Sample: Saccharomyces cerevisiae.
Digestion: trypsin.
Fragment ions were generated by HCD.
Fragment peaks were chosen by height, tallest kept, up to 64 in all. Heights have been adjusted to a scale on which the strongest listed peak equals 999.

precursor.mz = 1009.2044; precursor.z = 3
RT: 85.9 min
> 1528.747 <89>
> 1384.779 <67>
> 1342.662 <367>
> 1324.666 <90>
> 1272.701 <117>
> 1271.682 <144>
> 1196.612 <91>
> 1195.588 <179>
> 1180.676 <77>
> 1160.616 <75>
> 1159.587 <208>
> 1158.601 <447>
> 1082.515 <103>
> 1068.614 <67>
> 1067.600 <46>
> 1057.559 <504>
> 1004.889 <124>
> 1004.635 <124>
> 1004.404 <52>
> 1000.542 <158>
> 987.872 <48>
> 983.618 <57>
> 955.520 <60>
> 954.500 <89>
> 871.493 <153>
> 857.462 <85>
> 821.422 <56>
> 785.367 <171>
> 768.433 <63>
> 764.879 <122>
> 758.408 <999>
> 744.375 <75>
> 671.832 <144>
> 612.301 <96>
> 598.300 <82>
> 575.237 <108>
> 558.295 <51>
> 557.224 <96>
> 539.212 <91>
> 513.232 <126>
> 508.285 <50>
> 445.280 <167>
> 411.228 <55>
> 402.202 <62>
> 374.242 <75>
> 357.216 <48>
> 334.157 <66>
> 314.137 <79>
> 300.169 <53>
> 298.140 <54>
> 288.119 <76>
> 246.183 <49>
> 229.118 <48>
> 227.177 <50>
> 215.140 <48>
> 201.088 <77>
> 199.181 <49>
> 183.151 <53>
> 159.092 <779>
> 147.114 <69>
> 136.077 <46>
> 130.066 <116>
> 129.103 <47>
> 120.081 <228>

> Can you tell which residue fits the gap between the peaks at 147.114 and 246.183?
The gap amounts to 99.069; the matching residue is valine (V) at residue mass 99.068.

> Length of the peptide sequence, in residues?
The peptide is 28 residues long.

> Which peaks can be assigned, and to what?
120.08 [immonium F]; 129.10 [y1-18]; 147.11 [y1]; 159.09 [immonium W]; 199.18 [internal LL-28]; 201.09 [b2]; 215.14 [internal LT]; 227.18 [internal LL]; 246.18 [y2]; 288.12 [internal TGE]; 298.14 [internal PEA]; 314.14 [internal PTD]; 334.16 [internal FW]; 357.22 [y3-17]; 374.24 [y3]; 411.23 [internal LPEA]; 445.28 [y4]; 513.23 [internal PTDAQ]; 557.22 [b6-18]; 558.30 [internal PEALF]; 575.24 [b6]; 612.30 [internal PTDAQV]; 744.38 [internal PEALFW]; 758.41 [y7]; 785.37 [b8]; 871.49 [y8]; 1000.54 [y9]; 1057.56 [y10]; 1082.52 [b11]; 1158.60 [y11]; 1195.59 [b12]; 1271.68 [y12]; 1324.67 [b13-18]; 1342.66 [b13]; 1384.78 [y13]; 1528.75 [b14]

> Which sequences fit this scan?
#1 AEGSTEPLPEALFWLLLTGEIPTDAQVK (99%)

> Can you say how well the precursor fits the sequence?
The mass error is +7.2 ppm, as the calculated m/z is 1009.1971.

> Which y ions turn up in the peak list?
y1, y2, y3, y4, y7, y8, y9, y10, y11, y12 and y13.

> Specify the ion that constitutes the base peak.
For m/z 758.408, the assignment is y7: the last 7 residues (PTDAQVK), charge 1+.

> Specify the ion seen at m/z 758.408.
m/z 758.408: y7, the last 7 residues (PTDAQVK), charge 1+.